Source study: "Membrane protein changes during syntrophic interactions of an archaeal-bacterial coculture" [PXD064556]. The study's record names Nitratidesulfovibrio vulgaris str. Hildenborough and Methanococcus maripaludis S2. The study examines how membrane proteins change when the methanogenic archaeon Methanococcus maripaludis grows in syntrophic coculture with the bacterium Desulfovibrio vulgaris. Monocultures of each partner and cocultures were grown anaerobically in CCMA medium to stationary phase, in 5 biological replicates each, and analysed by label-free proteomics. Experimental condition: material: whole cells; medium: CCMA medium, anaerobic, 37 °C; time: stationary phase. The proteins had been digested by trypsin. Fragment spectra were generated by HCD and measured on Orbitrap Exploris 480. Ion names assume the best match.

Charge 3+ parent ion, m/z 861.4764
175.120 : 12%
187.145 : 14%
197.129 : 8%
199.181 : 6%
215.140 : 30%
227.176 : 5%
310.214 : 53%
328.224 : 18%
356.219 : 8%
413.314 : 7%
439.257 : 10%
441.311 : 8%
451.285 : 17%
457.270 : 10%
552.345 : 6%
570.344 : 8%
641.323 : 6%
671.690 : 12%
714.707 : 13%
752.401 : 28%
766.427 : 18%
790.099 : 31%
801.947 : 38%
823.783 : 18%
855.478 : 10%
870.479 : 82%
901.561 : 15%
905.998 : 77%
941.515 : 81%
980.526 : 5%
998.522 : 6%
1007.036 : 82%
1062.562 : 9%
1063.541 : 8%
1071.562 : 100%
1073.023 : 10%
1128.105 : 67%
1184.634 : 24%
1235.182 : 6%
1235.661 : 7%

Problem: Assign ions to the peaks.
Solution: {"y1": 175.120, "a2": 187.145, "b2-H2O": 197.129, "int IL-CO": 199.181, "b2": 215.140, "int IL": 227.176, "b3-H2O": 310.214, "b3": 328.224, "int ILE": 356.219, "a4": 413.314, "b4": 441.311, "y8^2": 451.285, "int TILE": 457.270, "b5-H2O": 552.345, "y21^3": 752.401, "y14^2": 766.427, "y22^3": 790.099, "y15^2": 801.947, "y23^3": 823.783, "precursor-H2O^3": 855.478, "y16^2": 870.479, "y8": 901.561, "y17^2": 905.998, "y18^2": 941.515, "b9": 980.526, "y19-NH3^2": 998.522, "y19^2": 1007.036, "y20-H2O^2": 1062.562, "y20^2": 1071.562, "y21^2": 1128.105, "y22^2": 1184.634, "b12-H2O": 1235.661}

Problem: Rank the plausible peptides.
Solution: LTILEMAAHATTAIEDATTALIRR
P(correct): 0.99
Other possibilities: none